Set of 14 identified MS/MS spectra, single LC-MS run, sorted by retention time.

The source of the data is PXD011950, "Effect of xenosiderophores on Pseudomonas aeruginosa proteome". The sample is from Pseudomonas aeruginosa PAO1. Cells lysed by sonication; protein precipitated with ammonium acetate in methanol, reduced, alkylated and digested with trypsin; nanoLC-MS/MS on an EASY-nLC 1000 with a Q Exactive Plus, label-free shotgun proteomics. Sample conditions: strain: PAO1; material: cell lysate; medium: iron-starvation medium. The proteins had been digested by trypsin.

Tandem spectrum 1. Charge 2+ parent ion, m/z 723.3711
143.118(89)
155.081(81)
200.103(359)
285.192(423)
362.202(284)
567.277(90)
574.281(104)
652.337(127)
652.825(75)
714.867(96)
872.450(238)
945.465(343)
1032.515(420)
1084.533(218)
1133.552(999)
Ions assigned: y3 at 362.202; y5 at 574.281; y9 at 945.465; y10 at 1032.515; y11 at 1133.552; y11(2+) at 567.277; y13(2+) at 652.337; b3 at 200.103; b10 at 872.450; b12 at 1084.533; precursor-17(2+) at 714.867
Ranked matches:
1. AAGITSGSARPN[Deamidated]SQK, probability 0.99
Matched intensity: 83%
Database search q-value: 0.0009
Protein's organism: Pseudomonas aeruginosa
Neutral mass: 1444.728 Da
Stretches of unproven order: G7-R10, P11-N12, S13-K15

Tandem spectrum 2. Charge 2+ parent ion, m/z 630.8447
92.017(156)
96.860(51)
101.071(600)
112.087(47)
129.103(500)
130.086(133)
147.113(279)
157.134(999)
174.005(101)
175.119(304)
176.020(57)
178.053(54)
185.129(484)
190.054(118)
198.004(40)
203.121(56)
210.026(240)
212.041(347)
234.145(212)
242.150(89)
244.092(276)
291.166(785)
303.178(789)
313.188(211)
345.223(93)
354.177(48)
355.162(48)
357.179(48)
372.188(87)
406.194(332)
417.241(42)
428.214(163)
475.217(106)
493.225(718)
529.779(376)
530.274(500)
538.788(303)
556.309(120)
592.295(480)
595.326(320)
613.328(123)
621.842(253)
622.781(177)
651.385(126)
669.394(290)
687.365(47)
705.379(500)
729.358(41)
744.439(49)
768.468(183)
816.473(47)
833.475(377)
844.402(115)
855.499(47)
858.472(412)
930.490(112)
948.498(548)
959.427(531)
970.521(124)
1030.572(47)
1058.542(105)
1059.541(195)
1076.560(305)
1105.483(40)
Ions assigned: y1 at 147.113; y2 at 234.145; y3 at 291.166; y4 at 406.194; y5 at 493.225; y6 at 592.295; y7 at 705.379; y8 at 833.475; y8(2+) at 417.241; y9 at 948.498; y10 at 1076.560; y10(2+) at 538.788; y11(2+) at 595.326; b2 at 185.129; b3 at 313.188; b4 at 428.214; b5 at 556.309; b6 at 669.394; b7 at 768.468; b8 at 855.499; b9 at 970.521; y1-18 at 129.103; y1-17 at 130.086; y5-18 at 475.217; y7-18 at 687.365; y9-18 at 930.490; y10-18 at 1058.542; y10-17 at 1059.541; y10-18(2+) at 529.779; y10-17(2+) at 530.274; b6-18 at 651.385; a2 at 157.134; precursor-18(2+) at 621.842; internal LQ at 242.150; internal QD at 244.092; internal LQD at 357.179; internal QDK at 372.188; immonium Q at 101.071
Ranked matches:
1. ALQDKLVSN[Deamidated]GSK, probability 0.99
Matched intensity: 73%
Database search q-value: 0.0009
Protein's organism: Pseudomonas aeruginosa
Neutral mass: 1259.675 Da
Stretches of unproven order: none

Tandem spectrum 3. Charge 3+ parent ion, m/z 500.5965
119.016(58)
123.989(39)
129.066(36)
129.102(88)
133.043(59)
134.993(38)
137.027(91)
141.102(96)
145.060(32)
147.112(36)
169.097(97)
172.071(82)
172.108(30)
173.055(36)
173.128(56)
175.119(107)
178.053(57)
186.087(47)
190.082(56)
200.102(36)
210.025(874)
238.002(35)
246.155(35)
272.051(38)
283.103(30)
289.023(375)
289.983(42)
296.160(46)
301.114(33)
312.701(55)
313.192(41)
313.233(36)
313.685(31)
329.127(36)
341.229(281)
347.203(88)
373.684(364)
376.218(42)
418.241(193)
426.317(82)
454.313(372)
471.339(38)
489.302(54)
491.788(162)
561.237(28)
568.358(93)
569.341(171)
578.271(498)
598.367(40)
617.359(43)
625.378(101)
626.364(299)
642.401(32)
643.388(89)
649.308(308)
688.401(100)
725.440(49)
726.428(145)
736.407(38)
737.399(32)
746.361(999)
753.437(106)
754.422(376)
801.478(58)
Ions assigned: y1 at 175.119; y2 at 246.155; y3 at 347.203; y4 at 418.241; y5 at 578.271; y6 at 649.308; y7 at 746.361; y7(2+) at 373.684; b3 at 341.229; b4 at 454.313; b5 at 569.341; b6 at 626.364; b6(2+) at 313.685; b7 at 754.422; b7-18 at 736.407; b7-17 at 737.399; a3 at 313.233; a4 at 426.317; a6 at 598.367; a7 at 726.428; internal PA-28 at 141.102; internal N[Deamidated]G-28 at 145.060; internal PA at 169.097; internal N[Deamidated]G at 173.055; internal GQ at 186.087; internal N[Deamidated]GQ at 301.114; internal PAC[Carbamidomethyl] at 329.127; immonium C(cam) at 133.043
Ranked matches:
1. RALLN[Deamidated]GQPAC[Carbamidomethyl]ATAR, probability 0.98
Matched intensity: 60%
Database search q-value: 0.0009
Protein's organism: Pseudomonas aeruginosa
Neutral mass: 1498.768 Da
Stretches of unproven order: R1-L3

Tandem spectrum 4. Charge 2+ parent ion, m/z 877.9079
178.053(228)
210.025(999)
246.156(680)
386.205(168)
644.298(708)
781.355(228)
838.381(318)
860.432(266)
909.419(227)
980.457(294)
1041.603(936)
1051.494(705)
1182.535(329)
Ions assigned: y2 at 246.156; y6 at 644.298; y7 at 781.355; y8 at 838.381; y9 at 909.419; y10 at 980.457; y11 at 1051.494; y12 at 1182.535; b4 at 386.205
Ranked matches:
1. LSANWMAAAGHPGEDAR via the M+1 peak, probability 0.99
Matched intensity: 60%
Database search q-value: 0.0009
Protein's organism: Pseudomonas aeruginosa
Neutral mass: 1753.801 Da (M+1 peak)
Stretches of unproven order: L1-N4, P12-D15, A16-R17

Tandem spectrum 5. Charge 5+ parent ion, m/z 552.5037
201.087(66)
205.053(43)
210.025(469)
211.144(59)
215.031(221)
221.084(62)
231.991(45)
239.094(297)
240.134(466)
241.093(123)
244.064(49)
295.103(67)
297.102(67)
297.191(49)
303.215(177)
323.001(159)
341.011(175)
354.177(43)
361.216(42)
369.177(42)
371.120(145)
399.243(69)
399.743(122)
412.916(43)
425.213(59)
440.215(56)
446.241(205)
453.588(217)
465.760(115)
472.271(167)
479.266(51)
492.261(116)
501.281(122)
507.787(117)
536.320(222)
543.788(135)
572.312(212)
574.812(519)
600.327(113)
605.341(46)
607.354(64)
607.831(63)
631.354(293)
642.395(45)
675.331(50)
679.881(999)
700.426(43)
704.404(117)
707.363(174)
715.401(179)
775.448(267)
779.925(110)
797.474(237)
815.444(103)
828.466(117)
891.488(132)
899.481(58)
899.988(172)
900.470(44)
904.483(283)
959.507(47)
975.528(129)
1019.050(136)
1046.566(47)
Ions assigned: y2 at 303.215; y8(2+) at 465.760; y9(2+) at 501.281; y10(2+) at 574.812; y11(2+) at 631.354; y12(2+) at 679.881; y12(3+) at 453.588; y13(2+) at 715.401; y14(2+) at 779.925; y15(2+) at 815.444; y17(2+) at 899.481; y20(2+) at 1019.050; b4 at 354.177; b5 at 425.213; b14(2+) at 600.327; internal APA at 240.134; internal PAK at 297.191; internal PAAE at 369.177; internal PAAEA at 440.215; internal PAAPAK at 536.320; y17(2+)+i at 899.988
Ranked matches:
1. NAPAAPAKPAAPAAEAPIFAAGDRVEKR via the M+1 peak, probability 0.90
Matched intensity: 45%
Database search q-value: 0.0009
Protein's organism: Pseudomonas aeruginosa
Neutral mass: 2757.482 Da (M+1 peak)
Stretches of unproven order: N1-A4, P6-K8, P9-A11, P12-A13, A21-E26, K27-R28

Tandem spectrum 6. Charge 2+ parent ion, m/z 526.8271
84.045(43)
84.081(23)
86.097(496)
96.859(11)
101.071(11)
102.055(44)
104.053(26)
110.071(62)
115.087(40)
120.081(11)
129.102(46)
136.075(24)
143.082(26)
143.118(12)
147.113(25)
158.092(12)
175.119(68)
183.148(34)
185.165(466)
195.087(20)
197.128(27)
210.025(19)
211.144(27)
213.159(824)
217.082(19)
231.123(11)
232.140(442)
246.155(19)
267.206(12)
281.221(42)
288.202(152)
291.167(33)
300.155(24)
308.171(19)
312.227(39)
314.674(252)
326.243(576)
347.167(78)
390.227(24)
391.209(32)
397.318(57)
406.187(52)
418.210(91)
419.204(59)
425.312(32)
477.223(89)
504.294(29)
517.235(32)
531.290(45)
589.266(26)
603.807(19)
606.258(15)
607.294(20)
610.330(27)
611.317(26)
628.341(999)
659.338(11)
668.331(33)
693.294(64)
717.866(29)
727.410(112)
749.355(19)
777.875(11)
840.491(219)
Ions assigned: y1 at 175.119; y2 at 232.140; y3 at 347.167; y5 at 531.290; y6 at 628.341; y6(2+) at 314.674; y7 at 727.410; y8 at 840.491; b2 at 213.159; b3 at 326.243; b4 at 425.312; y1-17 at 158.092; y6-17 at 611.317; a2 at 185.165; a4 at 397.318; internal PL-28 at 183.148; internal VP at 197.128; internal PL at 211.144; internal LAN[Deamidated] at 300.155; internal VLV at 312.227; immonium L/I at 86.097
Ranked matches:
1. LVLVPLAN[Deamidated]GR, probability 0.99
Matched intensity: 77%
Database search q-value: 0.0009
Protein's organism: Pseudomonas aeruginosa
Neutral mass: 1051.640 Da
Stretches of unproven order: L1-V2, L6-A7

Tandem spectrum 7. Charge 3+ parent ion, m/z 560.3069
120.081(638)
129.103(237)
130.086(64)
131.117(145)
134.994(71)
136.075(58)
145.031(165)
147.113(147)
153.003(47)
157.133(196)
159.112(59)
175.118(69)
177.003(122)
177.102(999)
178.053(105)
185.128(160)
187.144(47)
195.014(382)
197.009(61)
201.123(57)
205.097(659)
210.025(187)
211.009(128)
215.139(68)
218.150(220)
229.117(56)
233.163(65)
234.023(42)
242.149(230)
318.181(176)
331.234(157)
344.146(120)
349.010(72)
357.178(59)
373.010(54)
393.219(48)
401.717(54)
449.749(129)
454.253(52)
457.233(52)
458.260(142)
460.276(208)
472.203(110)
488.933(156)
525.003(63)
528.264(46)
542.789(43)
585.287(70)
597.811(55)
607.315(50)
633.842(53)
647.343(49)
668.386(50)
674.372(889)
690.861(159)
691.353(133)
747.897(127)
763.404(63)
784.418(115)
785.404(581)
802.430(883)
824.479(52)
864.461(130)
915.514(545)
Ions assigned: y1 at 175.118; y3 at 393.219; y5 at 607.315; y7 at 763.404; y8 at 864.461; y11(2+) at 597.811; y12(2+) at 647.343; y13(2+) at 690.861; b2 at 185.128; b9 at 915.514; b9(2+) at 458.260; b9-17(2+) at 449.749; a2 at 157.133; immonium F at 120.081
Ranked matches:
1. ALISVSDKTGVVDFAR via the M+1 peak, probability 0.90
Matched intensity: 22%
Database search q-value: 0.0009
Protein's organism: Pseudomonas aeruginosa
Neutral mass: 1677.899 Da (M+1 peak)
Stretches of unproven order: A1-L2, S6-K8, G10-V11, V12-D13, F14-A15

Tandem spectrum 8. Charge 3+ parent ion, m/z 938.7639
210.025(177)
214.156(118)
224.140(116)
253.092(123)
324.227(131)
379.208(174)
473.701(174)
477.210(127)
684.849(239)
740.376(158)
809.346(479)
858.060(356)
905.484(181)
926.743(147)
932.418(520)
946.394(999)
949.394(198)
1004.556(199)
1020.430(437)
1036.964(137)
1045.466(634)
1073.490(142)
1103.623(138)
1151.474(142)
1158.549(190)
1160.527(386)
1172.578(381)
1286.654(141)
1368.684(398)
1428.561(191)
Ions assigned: y7 at 809.346; y8 at 946.394; y8(2+) at 473.701; y9 at 1045.466; y10 at 1158.549; y12 at 1368.684; y12(2+) at 684.849; y18(2+) at 1036.964; b3 at 379.208; b6 at 740.376; b2-18 at 224.140; b4-17 at 477.210; b18-18(2+) at 1073.490; a2 at 214.156; precursor-17(3+) at 932.418; internal HD at 253.092; internal PII at 324.227
Ranked matches:
1. QIHDFVNEC[Carbamidomethyl]GDEPIIVHC[Carbamidomethyl]QAGMSR via the M+2 peak, probability 0.90
Matched intensity: 61%
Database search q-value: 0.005
Neutral mass: 2813.270 Da (M+2 peak)
Stretches of unproven order: Q1-H3, D4-V6, N7-E12, P13-I14, C18-R24

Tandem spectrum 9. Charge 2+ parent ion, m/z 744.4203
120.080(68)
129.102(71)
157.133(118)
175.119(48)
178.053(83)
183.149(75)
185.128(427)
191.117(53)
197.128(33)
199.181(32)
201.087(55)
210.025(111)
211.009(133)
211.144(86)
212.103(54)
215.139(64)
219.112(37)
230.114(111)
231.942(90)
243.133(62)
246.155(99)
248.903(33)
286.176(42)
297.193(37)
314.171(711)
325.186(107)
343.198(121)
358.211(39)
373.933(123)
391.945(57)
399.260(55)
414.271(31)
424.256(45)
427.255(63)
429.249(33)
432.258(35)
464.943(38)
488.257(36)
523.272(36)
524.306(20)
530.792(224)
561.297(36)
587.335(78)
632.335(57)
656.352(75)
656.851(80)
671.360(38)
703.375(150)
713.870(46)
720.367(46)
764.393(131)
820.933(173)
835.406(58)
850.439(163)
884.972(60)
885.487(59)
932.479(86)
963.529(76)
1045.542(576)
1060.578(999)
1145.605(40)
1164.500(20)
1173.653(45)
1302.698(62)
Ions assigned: y3 at 432.258; y4 at 561.297; y5 at 632.335; y6 at 703.375; y7 at 850.439; y8 at 963.529; y9 at 1060.578; y9(2+) at 530.792; y10 at 1173.653; y10(2+) at 587.335; y11 at 1302.698; b2 at 185.128; b3 at 314.171; b4 at 427.255; b5 at 524.306; y1-18 at 129.102; a2 at 157.133; a3 at 286.176; a4 at 399.260; internal LP-28 at 183.149; internal FA-28 at 191.117; internal AE at 201.087; internal LP at 211.144; internal EL-28 at 215.139; internal FA at 219.112; internal EL at 243.133; internal PLF at 358.211; internal PLFA at 429.249; immonium F at 120.080
Ranked matches:
1. IAELPLFAAEERK via the M+1 peak, probability 0.99
Matched intensity: 58%
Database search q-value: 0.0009
Protein's organism: Pseudomonas aeruginosa
Neutral mass: 1486.826 Da (M+1 peak)
Stretches of unproven order: I1-A2, E11-K13

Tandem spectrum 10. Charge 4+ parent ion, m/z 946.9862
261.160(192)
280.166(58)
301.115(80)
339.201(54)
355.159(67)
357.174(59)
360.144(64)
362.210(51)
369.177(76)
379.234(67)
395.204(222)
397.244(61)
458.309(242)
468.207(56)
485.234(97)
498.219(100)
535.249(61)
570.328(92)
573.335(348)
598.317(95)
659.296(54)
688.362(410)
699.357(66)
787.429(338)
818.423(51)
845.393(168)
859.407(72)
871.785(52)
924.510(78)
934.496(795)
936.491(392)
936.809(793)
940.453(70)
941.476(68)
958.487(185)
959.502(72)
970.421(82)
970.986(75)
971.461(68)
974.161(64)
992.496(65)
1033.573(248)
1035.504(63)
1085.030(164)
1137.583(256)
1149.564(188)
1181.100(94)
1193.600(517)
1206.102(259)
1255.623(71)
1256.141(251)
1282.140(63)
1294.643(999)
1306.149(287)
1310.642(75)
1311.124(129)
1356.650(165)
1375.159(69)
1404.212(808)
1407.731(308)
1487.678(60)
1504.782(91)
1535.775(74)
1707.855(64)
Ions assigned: y3 at 395.204; y8 at 970.421; y16(2+) at 970.986; y17(2+) at 1035.504; y18(2+) at 1085.030; y19(2+) at 1149.564; y20(2+) at 1206.102; y21(2+) at 1255.623; y22(2+) at 1306.149; y24(2+) at 1404.212; y24(3+) at 936.491; y25(3+) at 974.161; b2 at 261.160; b3 at 362.210; b6-18 at 659.296; b8-18 at 845.393; b9-18 at 958.487; internal TEE at 360.144; internal VSIP at 397.244
Ranked matches:
1. IFTEEGVSIPVTVIEVEPNRVTQFKTEETDGYR via the M+2 peak, probability 0.90
Matched intensity: 30%
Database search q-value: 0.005
Protein's organism: Pseudomonas aeruginosa
Neutral mass: 3783.916 Da (M+2 peak)
Stretches of unproven order: I1-F2, E4-S8, P10-V11, P18-K25, T26-D30, G31-R33

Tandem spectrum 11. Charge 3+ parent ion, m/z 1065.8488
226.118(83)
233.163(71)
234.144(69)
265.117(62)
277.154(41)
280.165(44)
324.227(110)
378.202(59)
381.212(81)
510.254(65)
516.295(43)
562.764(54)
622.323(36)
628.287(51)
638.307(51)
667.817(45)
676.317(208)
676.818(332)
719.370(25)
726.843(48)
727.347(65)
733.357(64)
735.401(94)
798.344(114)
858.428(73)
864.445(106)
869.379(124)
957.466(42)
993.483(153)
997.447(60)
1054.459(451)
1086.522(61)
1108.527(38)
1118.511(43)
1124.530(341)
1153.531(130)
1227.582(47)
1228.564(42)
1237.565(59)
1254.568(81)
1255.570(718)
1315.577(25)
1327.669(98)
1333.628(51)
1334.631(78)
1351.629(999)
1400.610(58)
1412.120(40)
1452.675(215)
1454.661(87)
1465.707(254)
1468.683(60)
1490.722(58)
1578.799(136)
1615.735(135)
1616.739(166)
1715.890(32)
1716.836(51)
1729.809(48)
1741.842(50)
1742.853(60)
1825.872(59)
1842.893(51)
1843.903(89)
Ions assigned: y2 at 234.144; y3 at 381.212; y4 at 510.254; y5 at 638.307; y6 at 798.344; y7 at 869.379; y8 at 997.447; y9 at 1054.459; y10 at 1153.531; y11 at 1254.568; y12 at 1351.629; y12(2+) at 676.317; y13 at 1452.675; y13(2+) at 726.843; y14 at 1615.735; b5 at 622.323; b6 at 735.401; b7 at 864.445; b8 at 993.483; b9 at 1124.530; b9(2+) at 562.764; b10 at 1255.570; b10(2+) at 628.287; b11(2+) at 676.818; b12 at 1465.707; b12(2+) at 733.357; b13 at 1578.799; b14 at 1741.842; b15 at 1842.893; y12-18 at 1333.628; b10-18 at 1237.565; b11-18 at 1334.631; b11-18(2+) at 667.817; internal YT at 265.117; internal IY at 277.154; internal PII at 324.227; internal IYT at 378.202; y13(2+)+i at 727.347; y14+i at 1616.739; b14+i at 1742.853; b15+i at 1843.903
Ranked matches:
1. LLEEHLEEMMPIIYTPTVGQAC[Carbamidomethyl]QEFSK via the M+2 peak, probability 0.99
Matched intensity: 83%
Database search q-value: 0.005
Protein's organism: Pseudomonas aeruginosa
Neutral mass: 3194.525 Da (M+2 peak)
Stretches of unproven order: L1-H5, S26-K27

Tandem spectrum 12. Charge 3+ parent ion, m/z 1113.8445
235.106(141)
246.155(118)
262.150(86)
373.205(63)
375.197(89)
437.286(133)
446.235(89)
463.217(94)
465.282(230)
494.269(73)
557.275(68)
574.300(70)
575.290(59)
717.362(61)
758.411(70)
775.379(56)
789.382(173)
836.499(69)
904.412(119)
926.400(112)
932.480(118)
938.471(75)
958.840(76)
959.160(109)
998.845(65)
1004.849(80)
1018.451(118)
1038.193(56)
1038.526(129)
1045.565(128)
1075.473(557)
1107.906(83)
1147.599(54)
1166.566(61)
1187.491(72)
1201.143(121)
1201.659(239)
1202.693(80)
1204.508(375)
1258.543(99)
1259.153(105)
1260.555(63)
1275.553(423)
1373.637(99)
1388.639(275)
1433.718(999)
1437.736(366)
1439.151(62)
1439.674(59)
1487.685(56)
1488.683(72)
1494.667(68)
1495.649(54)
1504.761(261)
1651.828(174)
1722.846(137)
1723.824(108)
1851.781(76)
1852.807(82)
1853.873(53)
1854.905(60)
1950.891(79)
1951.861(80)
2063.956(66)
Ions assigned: y2 at 246.155; y3 at 375.197; y4 at 446.235; y5 at 574.300; y7 at 789.382; y8 at 904.412; y9 at 1018.451; y10 at 1075.473; y11 at 1204.508; y12 at 1275.553; y13 at 1388.639; y14 at 1487.685; b2 at 235.106; b4 at 463.217; b14 at 1494.667; b17 at 1851.781; b17(2+) at 926.400; b18 at 1950.891; b19 at 2063.956; y5-17 at 557.275; y11-17 at 1187.491; y12-17 at 1258.543; y14+i at 1488.683
Ranked matches:
1. AYIDMGDSEGARDILDEVLAEGNDSQQAEAR via the M+1 peak, probability 0.99
Matched intensity: 40%
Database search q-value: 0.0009
Protein's organism: Pseudomonas aeruginosa
Neutral mass: 3338.512 Da (M+1 peak)
Stretches of unproven order: A1-Y2, I3-D4, M5-I14, L15-E17, S25-Q26, A30-R31

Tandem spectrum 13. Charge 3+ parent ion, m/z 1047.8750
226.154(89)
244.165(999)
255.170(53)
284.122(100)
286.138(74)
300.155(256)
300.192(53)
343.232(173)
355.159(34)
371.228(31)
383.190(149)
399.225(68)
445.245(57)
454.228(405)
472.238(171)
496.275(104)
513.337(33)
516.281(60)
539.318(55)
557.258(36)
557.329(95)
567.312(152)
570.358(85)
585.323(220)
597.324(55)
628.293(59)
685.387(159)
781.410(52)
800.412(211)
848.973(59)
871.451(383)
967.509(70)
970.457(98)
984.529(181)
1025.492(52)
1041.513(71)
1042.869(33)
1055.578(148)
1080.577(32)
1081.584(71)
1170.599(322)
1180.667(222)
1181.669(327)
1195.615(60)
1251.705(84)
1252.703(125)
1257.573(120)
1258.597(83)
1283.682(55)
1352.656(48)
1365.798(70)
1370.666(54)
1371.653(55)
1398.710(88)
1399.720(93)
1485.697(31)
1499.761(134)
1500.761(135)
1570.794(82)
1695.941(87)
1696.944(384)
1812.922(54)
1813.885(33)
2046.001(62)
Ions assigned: y2 at 244.165; y3 at 343.232; y5 at 513.337; y6 at 570.358; y7 at 685.387; y8 at 800.412; y9 at 871.451; y10 at 984.529; y11 at 1055.578; y12 at 1170.599; y13 at 1283.682; y14 at 1398.710; y15 at 1499.761; y18 at 1812.922; b3 at 300.192; b5 at 472.238; b6 at 585.323; b10 at 967.509; b11 at 1080.577; b15 at 1570.794; y2-18 at 226.154; b5-18 at 454.228; b6-18 at 567.312; a6 at 557.329; precursor-18(3+) at 1041.513; internal PAD at 284.122; internal IDG at 286.138; internal IDA at 300.155; internal DGLP at 383.190; internal IDGL at 399.225; internal PADVI at 496.275; internal PADVIT at 597.324; b11+i at 1081.584; y14+i at 1399.720; y15+i at 1500.761
Ranked matches:
1. SVIDGLPADVITM[Oxidation]NQATDIDALADN[Deamidated]GGLVPK via the M+1 peak, probability 0.90
Matched intensity: 69%
Protein's organism: Pseudomonas aeruginosa
Neutral mass: 3140.603 Da (M+1 peak)
Stretches of unproven order: S1-I3, D4-G5, P7-V10, T12-M13, N14-Q15, G27-L28, P30-K31

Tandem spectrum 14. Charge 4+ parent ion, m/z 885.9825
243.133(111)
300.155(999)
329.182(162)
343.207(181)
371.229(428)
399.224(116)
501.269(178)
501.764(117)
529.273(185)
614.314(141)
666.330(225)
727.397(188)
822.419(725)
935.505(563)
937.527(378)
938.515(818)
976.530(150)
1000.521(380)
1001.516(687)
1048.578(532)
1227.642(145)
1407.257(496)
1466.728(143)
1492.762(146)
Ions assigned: y3 at 343.207; y5 at 529.273; y6 at 666.330; y8 at 822.419; y9 at 935.505; y10 at 1048.578; y14 at 1492.762; y27(2+) at 1407.257; y27(3+) at 938.515; b3 at 300.155; b4 at 399.224; b6 at 614.314; b7 at 727.397; a4 at 371.229; internal SQL at 329.182
Ranked matches:
1. LADVSQLPVLDDGKLVGVIDESDILLGVHADAPR via the M+1 peak, probability 0.90
Matched intensity: 72%
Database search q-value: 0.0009
Protein's organism: Pseudomonas aeruginosa
Neutral mass: 3539.901 Da (M+1 peak)
Stretches of unproven order: L1-D3, S5-Q6, P8-D20, E21-I24, G27-V28, A30-D31, A32-R34